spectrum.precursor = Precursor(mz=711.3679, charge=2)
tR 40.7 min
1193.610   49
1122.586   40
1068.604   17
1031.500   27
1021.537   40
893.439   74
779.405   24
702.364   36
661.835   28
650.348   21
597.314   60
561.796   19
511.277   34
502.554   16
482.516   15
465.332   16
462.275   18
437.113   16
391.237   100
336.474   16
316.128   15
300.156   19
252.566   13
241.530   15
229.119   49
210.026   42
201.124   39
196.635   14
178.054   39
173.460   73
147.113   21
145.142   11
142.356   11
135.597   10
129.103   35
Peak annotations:
y1 +K: 147.11
y3 +PF: 391.24
y4 +A: 462.28
y6 +TS: 650.35
y7 +E: 779.41
y8 +N: 893.44
y9 +K: 1021.54
y9(2+): 511.28
y10 +T: 1122.59
y10(2+): 561.80
y11 +A: 1193.61
y11(2+): 597.31
y12(2+) +E: 661.84
b2 +VE: 229.12
b3 +A: 300.16
b10: 1031.50
y1-H2O: 129.10
a2: 201.12
parent-H2O(2+): 702.36
Candidate: VEATKNETSAPFK
How sure: 99%
Mods: none
Elemental formula: C62H100N16O22
Mass error: +1.0 ppm
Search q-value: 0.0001
Protein's organism: Homo sapiens
Measured neutral mass: 1420.721 Da

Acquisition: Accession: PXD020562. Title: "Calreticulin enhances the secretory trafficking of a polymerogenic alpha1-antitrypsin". The sample was taken from Homo sapiens. Sample details: strain: Huh7.5; material: hepatoma cells; treatment: transfected with eYFP-ATZ; extract: GFP-Trap pull-down of eYFP-ATZ. Digestion enzyme: trypsin. Fragmentation was done with HCD.